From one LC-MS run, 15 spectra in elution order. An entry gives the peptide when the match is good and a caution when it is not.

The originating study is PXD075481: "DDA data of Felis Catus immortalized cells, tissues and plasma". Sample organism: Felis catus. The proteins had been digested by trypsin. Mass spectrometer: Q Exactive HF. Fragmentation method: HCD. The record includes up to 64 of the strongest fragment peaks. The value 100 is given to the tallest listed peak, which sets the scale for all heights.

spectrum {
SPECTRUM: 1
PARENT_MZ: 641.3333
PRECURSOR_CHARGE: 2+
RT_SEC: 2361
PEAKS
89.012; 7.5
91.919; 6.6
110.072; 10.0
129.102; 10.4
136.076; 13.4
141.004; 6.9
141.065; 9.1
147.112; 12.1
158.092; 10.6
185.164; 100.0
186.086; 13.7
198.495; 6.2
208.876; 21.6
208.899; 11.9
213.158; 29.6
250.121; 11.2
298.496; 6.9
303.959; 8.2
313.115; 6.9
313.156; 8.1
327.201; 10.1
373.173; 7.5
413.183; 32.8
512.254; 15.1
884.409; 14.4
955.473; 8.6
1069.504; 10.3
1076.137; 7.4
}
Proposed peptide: LVNASGEVVYCK
Est. probability: 0.99
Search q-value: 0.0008
Organism: Felis catus
Precursor neutral mass: 1280.652 Da
Fragment assignments: 129.102 (y1-H2O); 136.076 (Y immonium); 147.112 (y1); 158.092 (NA-CO internal); 185.164 (a2); 186.086 (NA internal); 213.158 (b2); 250.121 (y2); 327.201 (b3); 413.183 (y3); 512.254 (y4); 884.409 (y8); 1069.504 (y10)

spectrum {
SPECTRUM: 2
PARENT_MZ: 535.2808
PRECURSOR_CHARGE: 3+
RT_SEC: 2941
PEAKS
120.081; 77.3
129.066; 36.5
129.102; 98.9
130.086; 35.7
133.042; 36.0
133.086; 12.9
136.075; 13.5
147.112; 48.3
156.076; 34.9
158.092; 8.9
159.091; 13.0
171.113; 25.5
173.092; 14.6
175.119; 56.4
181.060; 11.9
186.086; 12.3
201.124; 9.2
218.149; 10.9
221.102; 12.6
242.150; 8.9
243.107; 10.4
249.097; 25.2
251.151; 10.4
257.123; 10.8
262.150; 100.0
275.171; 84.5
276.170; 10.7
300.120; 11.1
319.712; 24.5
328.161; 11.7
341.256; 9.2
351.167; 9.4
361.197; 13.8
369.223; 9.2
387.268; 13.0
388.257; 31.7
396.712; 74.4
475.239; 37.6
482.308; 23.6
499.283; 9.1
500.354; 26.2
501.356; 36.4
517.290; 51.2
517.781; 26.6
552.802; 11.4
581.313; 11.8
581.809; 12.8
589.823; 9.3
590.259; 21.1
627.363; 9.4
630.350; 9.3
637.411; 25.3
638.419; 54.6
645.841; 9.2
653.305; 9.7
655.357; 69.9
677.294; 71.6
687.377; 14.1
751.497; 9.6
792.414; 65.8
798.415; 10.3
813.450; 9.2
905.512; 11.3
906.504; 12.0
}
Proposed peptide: KLVTEQNLSDNWR with an M+1 precursor
Est. probability: 0.90
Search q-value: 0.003
Organism: Felis catus
Precursor neutral mass: 1602.821 Da (M+1 peak)
Fragment assignments: 158.092 (y1-NH3); 159.091 (W immonium); 175.119 (y1); 341.256 (b3); 361.197 (y2); 475.239 (y3); 590.259 (y4); 677.294 (y5); 813.450 (b7)

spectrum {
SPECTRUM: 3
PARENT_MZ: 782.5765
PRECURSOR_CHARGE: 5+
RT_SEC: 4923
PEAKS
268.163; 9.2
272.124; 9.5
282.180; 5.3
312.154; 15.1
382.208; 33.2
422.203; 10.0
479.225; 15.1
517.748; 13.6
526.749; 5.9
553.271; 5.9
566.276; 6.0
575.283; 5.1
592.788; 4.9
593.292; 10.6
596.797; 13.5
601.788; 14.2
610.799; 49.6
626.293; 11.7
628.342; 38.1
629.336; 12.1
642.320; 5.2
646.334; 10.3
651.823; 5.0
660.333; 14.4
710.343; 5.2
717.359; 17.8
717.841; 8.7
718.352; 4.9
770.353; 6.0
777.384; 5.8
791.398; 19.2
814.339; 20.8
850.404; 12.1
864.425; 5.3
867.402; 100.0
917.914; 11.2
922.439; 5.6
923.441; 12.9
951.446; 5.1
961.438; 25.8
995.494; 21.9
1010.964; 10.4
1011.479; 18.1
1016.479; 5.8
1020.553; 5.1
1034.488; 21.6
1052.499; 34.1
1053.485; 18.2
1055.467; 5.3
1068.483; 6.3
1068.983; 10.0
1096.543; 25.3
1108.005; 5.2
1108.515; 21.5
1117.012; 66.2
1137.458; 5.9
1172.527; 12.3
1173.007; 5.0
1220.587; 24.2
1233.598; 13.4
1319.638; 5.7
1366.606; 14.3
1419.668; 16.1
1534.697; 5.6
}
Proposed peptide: SPSPTVHASSTPAVNIQPDVSGGWDWHTKPGSFGMGSK with an M+2 precursor
Est. probability: 0.75
Not ruled out: SPSPTVHASSTPAVN[+0.9840]IQPDVSGGWDWHTKPGSFGMGSK with an M+1 precursor [0.15]
Either deamidation, or the instrument picked a heavier isotope.
Organism: Felis catus
Precursor neutral mass: 3907.846 Da (M+2 peak)
Fragment assignments under the best match: 268.163 (PAV internal); 272.124 (b3); 312.154 (PDV internal); 382.208 (PAVN internal); 422.203 (y4); 479.225 (y5); 517.748 (b11-H2O^2); 526.749 (b11^2); 566.276 (b12-H2O^2); 575.283 (b12^2); 601.788 (b13-H2O^2); 610.799 (b13^2); 626.293 (y6); 660.333 (b14^2); 710.343 (y13^2); 717.359 (b15^2); 770.353 (y8); 777.384 (b8); 864.425 (b9); 867.402 (y9); 917.914 (y17^2); 951.446 (b10); 961.438 (y18^2); 995.494 (y10); 1010.964 (y19^2); 1034.488 (b11-H2O); 1052.499 (b11); 1068.483 (y20^2); 1068.983 (y20^2+i); 1096.543 (y11); 1108.005 (y21-H2O^2); 1108.515 (y21-NH3^2); 1117.012 (y21^2); 1172.527 (y22-NH3^2); 1220.587 (b13); 1233.598 (y12); 1319.638 (b14); 1419.668 (y13); 1534.697 (y14)

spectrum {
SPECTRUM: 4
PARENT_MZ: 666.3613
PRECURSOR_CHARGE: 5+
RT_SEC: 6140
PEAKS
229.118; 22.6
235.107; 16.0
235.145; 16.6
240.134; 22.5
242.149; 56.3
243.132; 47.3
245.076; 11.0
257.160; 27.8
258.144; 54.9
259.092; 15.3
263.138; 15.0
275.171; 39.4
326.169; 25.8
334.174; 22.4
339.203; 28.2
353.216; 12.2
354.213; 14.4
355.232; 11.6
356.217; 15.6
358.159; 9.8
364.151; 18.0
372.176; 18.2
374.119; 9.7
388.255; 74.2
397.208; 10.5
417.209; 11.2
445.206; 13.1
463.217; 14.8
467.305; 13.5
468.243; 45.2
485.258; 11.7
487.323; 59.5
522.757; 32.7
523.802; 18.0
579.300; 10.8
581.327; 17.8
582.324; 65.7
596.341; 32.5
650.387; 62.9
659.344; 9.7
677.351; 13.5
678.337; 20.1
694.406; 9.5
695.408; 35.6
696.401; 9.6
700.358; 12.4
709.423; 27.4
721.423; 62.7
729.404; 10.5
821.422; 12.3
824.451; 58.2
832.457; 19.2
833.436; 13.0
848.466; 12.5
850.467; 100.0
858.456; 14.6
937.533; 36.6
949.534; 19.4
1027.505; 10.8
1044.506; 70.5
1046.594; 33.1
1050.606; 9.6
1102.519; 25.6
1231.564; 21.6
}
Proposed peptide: DIKPQLELIEDEEKLKETEPVEAYVLQK with an M+1 precursor
Est. probability: 0.99
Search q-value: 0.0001
Organism: Felis catus
Precursor neutral mass: 3326.770 Da (M+1 peak)
Fragment assignments: 229.118 (b2); 235.107 (AY internal); 235.145 (YV-CO internal); 242.149 (QL internal); 243.132 (LE internal); 245.076 (ED internal); 257.160 (y2-H2O); 258.144 (y2-NH3); 259.092 (EE internal); 263.138 (YV internal); 275.171 (y2); 326.169 (EPV internal); 334.174 (AYV internal); 339.203 (b3-H2O); 354.213 (KPQ internal); 356.217 (LEL internal); 358.159 (IED internal); 364.151 (EAY internal); 374.119 (EDE internal); 388.255 (y3); 397.208 (PVEA internal); 463.217 (VEAY internal); 468.243 (PQLE internal); 485.258 (ELIE internal); 487.323 (y4); 523.802 (y9^2); 581.327 (b10-H2O^2); 582.324 (b5); 650.387 (y5); 659.344 (PVEAYV internal); 695.408 (b6); 721.423 (y6); 824.451 (b7); 832.457 (y7-H2O); 833.436 (y7-NH3); 850.467 (y7); 937.533 (b8); 949.534 (y8); 1046.594 (y9)

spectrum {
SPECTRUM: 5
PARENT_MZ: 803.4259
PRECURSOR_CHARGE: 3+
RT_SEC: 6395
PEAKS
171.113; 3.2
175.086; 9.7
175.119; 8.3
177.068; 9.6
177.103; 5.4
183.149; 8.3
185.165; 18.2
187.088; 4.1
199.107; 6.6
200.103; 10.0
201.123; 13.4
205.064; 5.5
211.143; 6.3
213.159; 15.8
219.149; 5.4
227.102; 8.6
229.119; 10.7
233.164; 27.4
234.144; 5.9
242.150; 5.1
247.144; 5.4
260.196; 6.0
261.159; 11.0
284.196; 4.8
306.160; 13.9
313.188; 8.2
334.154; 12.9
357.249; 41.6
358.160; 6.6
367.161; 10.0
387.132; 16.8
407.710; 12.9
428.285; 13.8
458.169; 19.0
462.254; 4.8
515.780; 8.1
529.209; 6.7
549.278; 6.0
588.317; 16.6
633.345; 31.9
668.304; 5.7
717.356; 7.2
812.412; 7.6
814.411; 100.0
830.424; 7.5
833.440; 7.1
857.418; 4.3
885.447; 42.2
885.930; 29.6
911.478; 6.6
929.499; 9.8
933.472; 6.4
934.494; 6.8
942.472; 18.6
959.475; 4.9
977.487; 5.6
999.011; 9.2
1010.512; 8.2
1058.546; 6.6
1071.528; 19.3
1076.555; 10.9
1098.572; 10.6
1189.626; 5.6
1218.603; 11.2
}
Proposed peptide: VLAQLLGMVCDVRPQVHPNYR
Est. probability: 0.99
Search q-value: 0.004
Organism: Felis catus
Precursor neutral mass: 2407.256 Da
Fragment assignments: 175.119 (y1); 185.165 (a2); 213.159 (b2); 284.196 (b3); 313.188 (LAQ internal); 549.278 (y4); 633.345 (y10^2); 857.418 (y14^2); 885.930 (y15^2); 933.472 (y16-H2O^2); 942.472 (y16^2); 999.011 (y17^2); 1010.512 (y8)

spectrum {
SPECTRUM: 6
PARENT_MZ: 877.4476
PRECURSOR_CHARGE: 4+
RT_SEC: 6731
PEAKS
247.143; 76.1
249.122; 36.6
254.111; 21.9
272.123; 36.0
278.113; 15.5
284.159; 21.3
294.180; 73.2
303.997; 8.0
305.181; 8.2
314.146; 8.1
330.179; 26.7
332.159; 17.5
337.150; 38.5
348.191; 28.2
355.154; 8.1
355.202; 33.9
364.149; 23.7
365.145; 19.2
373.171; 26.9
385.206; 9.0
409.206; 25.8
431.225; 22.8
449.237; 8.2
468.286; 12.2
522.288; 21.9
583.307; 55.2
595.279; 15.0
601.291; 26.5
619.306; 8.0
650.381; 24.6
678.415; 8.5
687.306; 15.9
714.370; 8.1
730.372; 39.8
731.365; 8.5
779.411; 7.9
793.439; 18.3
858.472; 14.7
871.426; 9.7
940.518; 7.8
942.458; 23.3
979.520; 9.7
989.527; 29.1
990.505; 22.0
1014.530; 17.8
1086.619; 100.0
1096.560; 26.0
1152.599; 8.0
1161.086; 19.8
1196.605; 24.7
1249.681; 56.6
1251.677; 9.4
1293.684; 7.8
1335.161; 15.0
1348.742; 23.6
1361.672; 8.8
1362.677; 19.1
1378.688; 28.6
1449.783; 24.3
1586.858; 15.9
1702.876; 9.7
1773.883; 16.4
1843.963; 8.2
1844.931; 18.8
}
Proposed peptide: VFTTSTISGGYAEYALAADHTVYPLPEKLDFK with an M+2 precursor
Est. probability: 0.90
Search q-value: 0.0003
Organism: Felis catus
Precursor neutral mass: 3505.761 Da (M+2 peak)
Fragment assignments: 247.143 (b2); 249.122 (FT internal); 278.113 (GGY internal); 294.180 (y2); 330.179 (b3-H2O); 348.191 (b3); 364.149 (YAE internal); 365.145 (SGGY internal); 409.206 (y3); 431.225 (b4-H2O); 449.237 (b4); 522.288 (y4); 583.307 (PEKLD internal); 619.306 (b6-H2O); 650.381 (y5); 678.415 (PLPEKL internal); 730.372 (PEKLDF internal); 858.472 (y7-H2O); 990.505 (y27^3); 1014.530 (y18^2); 1086.619 (y9); 1249.681 (y10); 1348.742 (y11); 1449.783 (y12); 1586.858 (y13); 1843.963 (y16)

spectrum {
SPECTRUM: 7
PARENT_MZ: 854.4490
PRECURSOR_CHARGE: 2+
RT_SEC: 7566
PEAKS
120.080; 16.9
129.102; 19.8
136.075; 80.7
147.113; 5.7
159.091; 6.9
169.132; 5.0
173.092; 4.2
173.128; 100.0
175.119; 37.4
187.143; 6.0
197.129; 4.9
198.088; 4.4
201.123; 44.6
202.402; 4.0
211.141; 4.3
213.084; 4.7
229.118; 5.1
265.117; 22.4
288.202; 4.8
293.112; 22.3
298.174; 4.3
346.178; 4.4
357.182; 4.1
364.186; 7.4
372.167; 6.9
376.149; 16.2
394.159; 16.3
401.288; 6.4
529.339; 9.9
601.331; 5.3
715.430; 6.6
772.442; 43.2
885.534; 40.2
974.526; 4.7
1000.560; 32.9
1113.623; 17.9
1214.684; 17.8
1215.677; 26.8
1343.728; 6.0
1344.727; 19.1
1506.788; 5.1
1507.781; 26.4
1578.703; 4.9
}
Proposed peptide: TVYETLDIGWQLLR with an M+1 precursor
Est. probability: 0.45
Precursor neutral mass: 1706.883 Da (M+1 peak)
Fragment assignments: 136.075 (Y immonium); 159.091 (W immonium); 173.128 (a2); 175.119 (y1); 201.123 (b2); 229.118 (LD internal); 265.117 (YE-CO internal); 288.202 (y2); 293.112 (YE internal); 346.178 (b3-H2O); 364.186 (b3); 372.167 (GWQ internal); 376.149 (YET-H2O internal); 394.159 (YET internal); 401.288 (y3); 529.339 (y4); 715.430 (y5); 772.442 (y6); 885.534 (y7); 1000.560 (y8); 1113.623 (y9); 1214.684 (y10); 1343.728 (y11); 1344.727 (y11+i); 1506.788 (y12); 1507.781 (y12+i)

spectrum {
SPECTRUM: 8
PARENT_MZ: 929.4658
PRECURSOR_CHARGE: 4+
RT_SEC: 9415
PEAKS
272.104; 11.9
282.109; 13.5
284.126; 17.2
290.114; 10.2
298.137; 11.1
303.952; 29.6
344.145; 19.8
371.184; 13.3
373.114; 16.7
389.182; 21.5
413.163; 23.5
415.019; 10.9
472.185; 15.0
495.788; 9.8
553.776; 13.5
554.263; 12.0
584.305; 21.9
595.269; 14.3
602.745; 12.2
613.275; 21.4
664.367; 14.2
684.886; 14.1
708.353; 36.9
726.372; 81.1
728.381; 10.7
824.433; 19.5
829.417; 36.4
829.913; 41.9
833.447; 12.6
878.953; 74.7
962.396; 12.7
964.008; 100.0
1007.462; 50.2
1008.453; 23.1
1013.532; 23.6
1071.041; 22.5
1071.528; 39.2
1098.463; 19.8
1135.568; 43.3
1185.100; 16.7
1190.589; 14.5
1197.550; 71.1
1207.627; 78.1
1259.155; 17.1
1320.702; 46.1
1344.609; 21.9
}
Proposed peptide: LPADESLPDC[+57.0215]VFVEDVAVVC[+57.0215]EETALITRPGAPSR with an M+2 precursor
Est. probability: 0.90
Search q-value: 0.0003
Organism: Felis catus
Precursor neutral mass: 3713.834 Da (M+2 peak)
Fragment assignments: 344.145 (VED internal); 373.114 (PDC[+57.0215] internal); 413.163 (PADE internal); 472.185 (PDC[+57.0215]V internal); 584.305 (y6); 595.269 (b6-H2O); 613.275 (b6); 684.886 (y13^2); 708.353 (b7-H2O); 726.372 (b7); 824.433 (y8-NH3); 829.417 (y15^2); 829.913 (y15^2+i); 878.953 (y16^2); 964.008 (y18^2); 1013.532 (y19^2); 1071.041 (y20^2); 1098.463 (b10); 1135.568 (y21^2); 1185.100 (y22^2); 1197.550 (b11); 1344.609 (b12)

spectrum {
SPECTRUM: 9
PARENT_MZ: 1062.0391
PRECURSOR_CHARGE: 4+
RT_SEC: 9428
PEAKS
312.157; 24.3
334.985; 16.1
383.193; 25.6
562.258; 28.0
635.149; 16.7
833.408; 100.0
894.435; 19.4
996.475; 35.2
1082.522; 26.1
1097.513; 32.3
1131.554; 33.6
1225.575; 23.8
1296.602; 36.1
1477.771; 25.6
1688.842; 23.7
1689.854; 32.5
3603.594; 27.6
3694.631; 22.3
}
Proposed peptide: RC[+57.0215]PHPLTFDVSNPLHLDYVVAAANLFAQTYGLTGSQDR with an M+1 precursor
Est. probability: 0.50
Not ruled out: RC[+57.0215]PHPLTFDVSNPLHLDYVVAAAN[+0.9840]LFAQTYGLTGSQDR [0.05]
Either deamidation, or the instrument picked a heavier isotope.
Precursor neutral mass: 4244.127 Da (M+1 peak)
Fragment assignments under the best match: 562.258 (y5); 833.408 (y8); 996.475 (y9); 1097.513 (y10); 1131.554 (b19^2); 1225.575 (y11); 1296.602 (y12)

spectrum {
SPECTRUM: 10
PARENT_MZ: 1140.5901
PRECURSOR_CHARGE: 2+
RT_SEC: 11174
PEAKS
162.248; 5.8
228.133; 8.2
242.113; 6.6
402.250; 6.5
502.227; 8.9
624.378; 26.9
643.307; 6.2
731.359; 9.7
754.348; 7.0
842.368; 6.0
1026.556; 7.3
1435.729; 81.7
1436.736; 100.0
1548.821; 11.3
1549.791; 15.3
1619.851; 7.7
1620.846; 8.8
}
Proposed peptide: unidentified
Precursor neutral mass: 2279.166 Da

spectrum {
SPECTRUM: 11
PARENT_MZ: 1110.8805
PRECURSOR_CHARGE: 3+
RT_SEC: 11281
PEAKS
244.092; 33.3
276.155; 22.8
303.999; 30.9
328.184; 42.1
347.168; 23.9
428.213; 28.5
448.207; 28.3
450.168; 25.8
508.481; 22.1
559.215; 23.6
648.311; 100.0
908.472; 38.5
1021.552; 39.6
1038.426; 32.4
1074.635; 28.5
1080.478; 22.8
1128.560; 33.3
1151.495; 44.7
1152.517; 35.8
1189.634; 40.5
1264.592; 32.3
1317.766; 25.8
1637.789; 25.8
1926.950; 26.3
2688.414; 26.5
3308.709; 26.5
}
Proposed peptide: KEGDSEFMNIIANEIGSEETLLFLTVGDEK with an M+2 precursor
Est. probability: 0.80
Not ruled out: KEGDSEFMNIIAN[+0.9840]EIGSEETLLFLTVGDEK with an M+1 precursor [0.10]
Either deamidation, or the instrument picked a heavier isotope.
Organism: Felis catus
Precursor neutral mass: 3329.620 Da (M+2 peak)
Fragment assignments under the best match: 276.155 (y2); 428.213 (IANE internal); 448.207 (y4); 648.311 (y6); 908.472 (y8); 1021.552 (y9); 1038.426 (b9); 1151.495 (b10); 1264.592 (b11)

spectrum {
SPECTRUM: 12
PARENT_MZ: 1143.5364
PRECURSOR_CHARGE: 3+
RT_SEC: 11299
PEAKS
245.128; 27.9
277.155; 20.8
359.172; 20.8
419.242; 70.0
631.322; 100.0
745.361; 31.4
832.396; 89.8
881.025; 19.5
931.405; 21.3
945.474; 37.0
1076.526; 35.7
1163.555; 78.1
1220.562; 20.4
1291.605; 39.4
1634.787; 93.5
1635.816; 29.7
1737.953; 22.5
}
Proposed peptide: QLMSNPEMMVQIM[+15.9949]ENPFVQSMLSNPDLMR with an M+2 precursor
Est. probability: 0.45
Not ruled out: QLMSNPEMM[+15.9949]VQIMENPFVQSMLSNPDLMR with an M+2 precursor [0.25]; QLMSNPEM[+15.9949]MVQIMENPFVQSMLSNPDLMR with an M+2 precursor [0.10]; QLM[+15.9949]SNPEMMVQIMENPFVQSMLSNPDLMR with an M+2 precursor [0.05]
Localization is not certain.
Organism: Felis catus
Precursor neutral mass: 3427.587 Da (M+2 peak)
Fragment assignments under the best match: 245.128 (PF internal); 359.172 (MVQ internal); 419.242 (y3); 631.322 (y5); 745.361 (y6); 832.396 (y7); 931.405 (b8); 945.474 (y8); 1076.526 (y9); 1163.555 (y10); 1291.605 (y11); 1634.787 (y14)

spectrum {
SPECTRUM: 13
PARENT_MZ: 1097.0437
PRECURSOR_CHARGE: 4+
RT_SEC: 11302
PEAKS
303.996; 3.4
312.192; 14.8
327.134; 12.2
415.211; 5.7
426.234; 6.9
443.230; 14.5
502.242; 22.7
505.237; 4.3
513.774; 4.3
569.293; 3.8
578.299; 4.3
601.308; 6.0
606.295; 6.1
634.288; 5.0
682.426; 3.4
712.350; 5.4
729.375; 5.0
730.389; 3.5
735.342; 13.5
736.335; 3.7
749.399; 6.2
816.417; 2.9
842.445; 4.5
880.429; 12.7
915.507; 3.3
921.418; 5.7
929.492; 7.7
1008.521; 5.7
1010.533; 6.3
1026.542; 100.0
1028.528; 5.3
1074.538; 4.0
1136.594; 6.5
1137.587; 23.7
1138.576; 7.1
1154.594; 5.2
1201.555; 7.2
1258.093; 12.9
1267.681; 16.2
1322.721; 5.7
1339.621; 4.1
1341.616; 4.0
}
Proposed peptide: TPLMYEWYQEYYVGAAHGLAGIYYYLLQPSLQVSHMK with an M+2 precursor
Est. probability: 0.80
Not ruled out: TPLMYEWYQ[+0.9840]EYYVGAAHGLAGIYYYLLQPSLQVSHMK with an M+1 precursor [0.10]
Either deamidation, or the instrument picked a heavier isotope.
Organism: Felis catus
Precursor neutral mass: 4384.146 Da (M+2 peak)
Fragment assignments under the best match: 312.192 (b3); 327.134 (YY internal); 415.211 (y3); 426.234 (LQPS internal); 443.230 (b4); 502.242 (y4); 513.774 (y9^2); 569.293 (y10-NH3^2); 578.299 (a5); 601.308 (y5); 606.295 (b5); 634.288 (PLMYE internal); 712.350 (y6-NH3); 729.375 (y6); 735.342 (b6); 842.445 (y7); 921.418 (b7); 929.492 (y8); 1008.521 (y9-H2O); 1026.542 (y9); 1136.594 (y10-H2O); 1137.587 (y10-NH3); 1154.594 (y10); 1267.681 (y11)

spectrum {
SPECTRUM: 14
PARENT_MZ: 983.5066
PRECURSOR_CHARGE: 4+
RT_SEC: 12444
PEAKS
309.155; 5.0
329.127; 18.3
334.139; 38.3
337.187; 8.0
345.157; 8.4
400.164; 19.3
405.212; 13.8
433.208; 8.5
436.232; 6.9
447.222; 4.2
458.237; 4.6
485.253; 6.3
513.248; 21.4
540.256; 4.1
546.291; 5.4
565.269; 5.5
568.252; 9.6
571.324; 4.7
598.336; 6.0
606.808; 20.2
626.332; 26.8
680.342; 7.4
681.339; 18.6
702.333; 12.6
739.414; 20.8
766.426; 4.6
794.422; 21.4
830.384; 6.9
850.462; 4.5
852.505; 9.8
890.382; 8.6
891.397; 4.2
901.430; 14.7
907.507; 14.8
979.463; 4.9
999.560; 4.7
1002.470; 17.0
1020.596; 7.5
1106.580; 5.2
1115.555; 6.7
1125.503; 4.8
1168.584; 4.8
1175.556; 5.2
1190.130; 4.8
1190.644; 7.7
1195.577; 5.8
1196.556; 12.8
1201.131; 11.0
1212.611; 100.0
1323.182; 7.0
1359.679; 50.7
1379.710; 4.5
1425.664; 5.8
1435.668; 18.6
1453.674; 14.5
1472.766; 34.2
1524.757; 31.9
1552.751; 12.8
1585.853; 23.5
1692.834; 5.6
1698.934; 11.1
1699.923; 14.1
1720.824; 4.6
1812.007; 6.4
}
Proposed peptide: FADVLGLEEEALGSVPAPAC[+57.0215]ALLLLFPLTAQHENFR with a sodium ion in place of a proton (+21.982 Da) (unlocalised)
Est. probability: 0.90
Organism: Felis catus
Precursor neutral mass: 3929.997 Da
Fragment assignments: 329.127 (PAC[+57.0215] internal); 334.139 (b3); 337.187 (PAPA internal); 345.157 (C[+57.0215]AL internal); 400.164 (APAC[+57.0215] internal); 405.212 (a4); 433.208 (b4); 436.232 (y3); 513.248 (PAC[+57.0215]AL internal); 546.291 (b5); 565.269 (y4); 568.252 (PAPAC[+57.0215]A internal); 606.808 (y10^2); 626.332 (PAC[+57.0215]ALL internal); 680.342 (y11^2); 702.333 (y5); 830.384 (y6); 901.430 (y7); 1002.470 (y8); 1115.555 (y9); 1125.503 (b10); 1190.130 (y21^2); 1195.577 (y10-NH3); 1196.556 (b11); 1212.611 (y10); 1359.679 (y11); 1435.668 (b14-H2O); 1453.674 (b14); 1472.766 (y12); 1524.757 (a15); 1552.751 (b15); 1585.853 (y13); 1692.834 (a17); 1698.934 (y14); 1699.923 (y14+i); 1720.824 (b17); 1812.007 (y15)

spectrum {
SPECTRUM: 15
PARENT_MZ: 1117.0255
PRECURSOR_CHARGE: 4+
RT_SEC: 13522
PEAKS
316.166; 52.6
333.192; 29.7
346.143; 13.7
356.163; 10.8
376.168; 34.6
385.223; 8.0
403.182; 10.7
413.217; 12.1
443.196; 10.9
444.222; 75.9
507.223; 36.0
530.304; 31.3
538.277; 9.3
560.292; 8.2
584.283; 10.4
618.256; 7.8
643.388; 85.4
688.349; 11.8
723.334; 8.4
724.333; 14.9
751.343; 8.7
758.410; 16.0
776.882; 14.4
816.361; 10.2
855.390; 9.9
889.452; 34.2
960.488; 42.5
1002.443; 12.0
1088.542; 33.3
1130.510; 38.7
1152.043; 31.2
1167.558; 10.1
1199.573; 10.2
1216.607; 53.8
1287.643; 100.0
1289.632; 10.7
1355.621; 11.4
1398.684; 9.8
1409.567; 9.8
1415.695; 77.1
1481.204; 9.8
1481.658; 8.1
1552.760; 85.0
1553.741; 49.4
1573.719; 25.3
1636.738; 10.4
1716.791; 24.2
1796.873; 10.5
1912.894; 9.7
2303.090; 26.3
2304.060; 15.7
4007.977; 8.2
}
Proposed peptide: N[+0.9840]VMPFPAFQPLNFHDMFQPFFDMIHQAQQAMDINLQR
Est. probability: 0.75
Not ruled out: NVMPFPAFQPLNFHDMFQPFFDMIHQAQQAMDINLQR with an M+1 precursor [0.10]
Either deamidation, or the instrument picked a heavier isotope.
Organism: Felis catus
Precursor neutral mass: 4464.073 Da
Fragment assignments under the best match: 316.166 (FPA internal); 346.143 (b3); 376.168 (MPF internal); 413.217 (PFPA internal); 443.196 (b4); 444.222 (PAFQ internal); 507.223 (PFFD internal); 530.304 (y4); 643.388 (y5); 724.333 (PLNFHD internal); 751.343 (PFFDMI internal); 758.410 (y6); 776.882 (y13^2); 889.452 (y7); 960.488 (y8); 1088.542 (y9); 1130.510 (b19^2); 1152.043 (y19^2); 1199.573 (y10-NH3); 1216.607 (y10); 1287.643 (y11); 1289.632 (y21^2); 1398.684 (y12-NH3); 1415.695 (y12); 1481.204 (y24^2); 1552.760 (y13); 1716.791 (y28^2); 1796.873 (y15); 2303.090 (y19)